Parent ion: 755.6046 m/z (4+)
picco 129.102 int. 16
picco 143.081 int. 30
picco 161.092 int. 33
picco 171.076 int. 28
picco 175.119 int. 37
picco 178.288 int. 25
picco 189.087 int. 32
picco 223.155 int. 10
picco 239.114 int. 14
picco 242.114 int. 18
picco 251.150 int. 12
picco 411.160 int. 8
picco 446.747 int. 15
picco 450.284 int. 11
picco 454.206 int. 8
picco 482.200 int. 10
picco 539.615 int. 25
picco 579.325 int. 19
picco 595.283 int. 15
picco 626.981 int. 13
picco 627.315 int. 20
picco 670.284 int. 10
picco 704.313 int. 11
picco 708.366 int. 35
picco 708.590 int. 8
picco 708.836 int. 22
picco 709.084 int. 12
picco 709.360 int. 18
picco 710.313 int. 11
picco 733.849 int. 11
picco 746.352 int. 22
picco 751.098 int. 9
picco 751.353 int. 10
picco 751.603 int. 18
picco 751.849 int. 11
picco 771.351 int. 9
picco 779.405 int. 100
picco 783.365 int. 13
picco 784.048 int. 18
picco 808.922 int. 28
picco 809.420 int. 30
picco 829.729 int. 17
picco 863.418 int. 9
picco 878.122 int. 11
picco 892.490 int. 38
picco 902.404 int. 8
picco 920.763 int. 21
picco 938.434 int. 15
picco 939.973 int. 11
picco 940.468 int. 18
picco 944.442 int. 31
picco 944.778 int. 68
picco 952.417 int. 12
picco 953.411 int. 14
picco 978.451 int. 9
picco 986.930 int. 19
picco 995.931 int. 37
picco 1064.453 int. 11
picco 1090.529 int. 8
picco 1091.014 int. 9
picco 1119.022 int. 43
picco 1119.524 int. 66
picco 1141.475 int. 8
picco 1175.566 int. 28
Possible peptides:
- STAGDTHLGGEDFDNRMVSHLAEEFKR	0.99
Mods: none; Chemical formula: C127H195N39O45S; Theoretical neutral mass: 3018.3890 Da; Share of listed intensity explained: 84%; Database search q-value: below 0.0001; Precursor neutral mass: 3018.389 Da
Ion assignments: y(6) (779.405); y(25)^3 iso1 (944.778); y(19)^2 iso1 (1119.524); y(19)^2 (1119.022); y(7) (892.490); b(19)^2 (995.931); y(1) (175.119); y(5) (708.366); a(2) (161.092); b(2) (189.087); y(25)^3 (944.442); y(13)^2 iso1 (809.420); y(20)^2 (1175.566); b(2)-H2O (171.076); y(13)^2 (808.922); y(13)^3 (539.615); y(25)^4 iso1 (708.836); y(19)^3 (746.352); y(24)^3 (920.763); y(15)^3 iso1 (627.315); b(19)-H2O^2 (986.930); y(4) (579.325); y(15)^2 iso1 (940.468); y(20)^3 (784.048); b(3)-H2O (242.114); prec-NH3^4 iso1 (751.603); y(21)^3 (829.729); y(7)^2 (446.747); internal TH (239.114); b(8) (783.365); y(15)^3 (626.981); b(18)^2 (952.417); y(25)^4 iso2 (709.084); internal HL (251.150); y(15)^2 (939.973); y(26)^4 (733.849); prec-NH3^4 iso2 (751.849); y(3) (450.284); b(20)^2 (1064.453); internal HL-CO (223.155); prec-NH3^4 (751.353); b(7) (670.284); b(22)^3 (771.351); prec-H2O^4 (751.098); y(22)^3 (863.418); b(12) (1141.475); internal GDTH (411.160); y(25)^4 (708.590)

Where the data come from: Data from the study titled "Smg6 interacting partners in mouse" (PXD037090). The sample is from Mus musculus. Experimental condition: material: chromatoid body from testis; genotype: control (Smg6 floxed, Ngn3-Cre negative); extract: DDX4 immunoprecipitation (chromatoid body isolation). The peptides come from proteins digested with trypsin. Instrument used: LTQ Orbitrap Elite. Fragmentation used: HCD.